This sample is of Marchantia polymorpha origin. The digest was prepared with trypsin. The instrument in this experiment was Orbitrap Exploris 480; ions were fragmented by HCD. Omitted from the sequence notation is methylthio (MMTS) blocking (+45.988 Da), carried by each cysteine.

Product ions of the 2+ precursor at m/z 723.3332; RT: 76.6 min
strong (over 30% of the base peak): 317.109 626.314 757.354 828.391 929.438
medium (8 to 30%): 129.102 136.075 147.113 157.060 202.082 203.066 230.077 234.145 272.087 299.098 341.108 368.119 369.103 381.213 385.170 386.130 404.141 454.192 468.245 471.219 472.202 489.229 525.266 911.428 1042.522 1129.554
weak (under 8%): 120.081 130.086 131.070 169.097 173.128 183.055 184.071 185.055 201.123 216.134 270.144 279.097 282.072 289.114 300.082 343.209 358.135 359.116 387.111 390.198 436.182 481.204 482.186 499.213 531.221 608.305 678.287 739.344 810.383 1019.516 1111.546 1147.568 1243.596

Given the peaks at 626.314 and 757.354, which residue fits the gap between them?
They sit 131.040 apart, and that matches methionine (M) (residue mass 131.040).

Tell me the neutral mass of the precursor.
The value is 1444.652 Da, the product of (m/z − 1.00728) and 2.

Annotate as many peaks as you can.
929.44	y9
828.39	y8
626.31	y6
757.35	y7
317.11	b3
1129.55	y11
1042.52	y10
525.27	y5
230.08	int N[Deamidated]N
386.13	b4-18
299.10	b3-18
234.15	y2
203.07	b2
381.21	y3
202.08	int NS
404.14	b4
468.25	y4
129.10	y1-18
911.43	y9-18
147.11	y1
289.11	a3
185.06	b2-18
173.13	int SI-28
201.12	int SI
387.11	b4-17
499.21	b5-18
120.08	imm(F)
184.07	int NS-18
1111.55	y11-18
130.09	y1-17
300.08	b3-17
608.31	y6-18
1243.60	y12
216.13	y2-18
810.38	y8-18
739.34	y7-18

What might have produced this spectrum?
SN[Deamidated]NSITAMTGSFSK
ID confidence: 85%
Not ruled out: SNN[Deamidated]SITAMTGSFSK, probability 10%

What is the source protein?
Lipoyl-binding domain-containing protein (AXG93_2210s1080, A0A176VWN7), residues 169 to 182.

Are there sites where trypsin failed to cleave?
Zero missed sites.